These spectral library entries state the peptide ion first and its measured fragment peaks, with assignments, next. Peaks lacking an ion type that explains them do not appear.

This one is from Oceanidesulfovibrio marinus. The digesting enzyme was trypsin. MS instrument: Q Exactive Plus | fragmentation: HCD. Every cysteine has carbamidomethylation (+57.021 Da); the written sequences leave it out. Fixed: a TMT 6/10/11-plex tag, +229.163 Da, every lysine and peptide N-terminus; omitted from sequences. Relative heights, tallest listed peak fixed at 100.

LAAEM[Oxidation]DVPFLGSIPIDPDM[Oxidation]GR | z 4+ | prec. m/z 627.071
120.081 Th / 100 imm(F)
175.118 Th / 16 y1
230.170 Th / 36 cleaved tag
296.130 Th / 17 y5++
315.177 Th / 12 y3-CH4SO
326.170 Th / 28 PID internal
343.253 Th / 13 b1
358.211 Th / 18 PFL internal
379.176 Th / 14 y3
414.289 Th / 17 b2
415.233 Th / 14 PFLG internal
458.712 Th / 34 y8++
485.329 Th / 27 b3
502.268 Th / 16 PFLGS internal
527.257 Th / 54 y5-CH4SO
591.254 Th / 63 y5
614.370 Th / 38 b4
706.283 Th / 25 y6
812.434 Th / 22 b6-CH4SO
852.422 Th / 24 y8-CH4SO
876.433 Th / 59 b6
916.414 Th / 36 y8
975.502 Th / 49 b7
ID confidence: confident

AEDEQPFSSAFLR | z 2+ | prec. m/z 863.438
120.081 Th / 15 imm(F)
175.119 Th / 36 y1
230.170 Th / 100 cleaved tag
271.175 Th / 7 y2-NH3
301.206 Th / 13 b1
430.249 Th / 11 b2
545.276 Th / 47 b3
674.319 Th / 14 b4
802.383 Th / 88 b5
924.488 Th / 19 y8
1052.555 Th / 13 y9
1163.585 Th / 8 y10-H2O
1181.592 Th / 20 y10
1296.617 Th / 8 y11
ID confidence: confident

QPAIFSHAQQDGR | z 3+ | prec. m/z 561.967
110.071 Th / 100 imm(H)
120.081 Th / 59 imm(F)
158.092 Th / 12 y1-NH3
169.097 Th / 8 PA internal
175.119 Th / 22 y1
197.103 Th / 9 SH-CO internal
209.103 Th / 8 HA internal
225.098 Th / 9 SH internal
230.170 Th / 47 cleaved tag
232.140 Th / 90 y2
330.233 Th / 7 a1
358.228 Th / 48 b1
406.193 Th / 28 y7++
449.709 Th / 10 y8++
475.225 Th / 10 y4
496.779 Th / 10 b7-H2O++
505.784 Th / 14 b7++
526.318 Th / 40 b3
541.302 Th / 9 b8++
555.960 Th / 8 prec-H2O+++
556.290 Th / 10 prec-NH3+++
586.256 Th / 7 y5-NH3
603.283 Th / 29 y5
605.332 Th / 8 b9++
611.408 Th / 6 a4
639.401 Th / 47 b4
663.831 Th / 8 y12++
674.320 Th / 57 y6
726.874 Th / 14 b11++
786.471 Th / 20 b5
811.380 Th / 16 y7
855.493 Th / 10 b6-H2O
873.502 Th / 26 b6
880.408 Th / 6 y8-H2O
898.411 Th / 17 y8
1045.481 Th / 9 y9
ID confidence: confident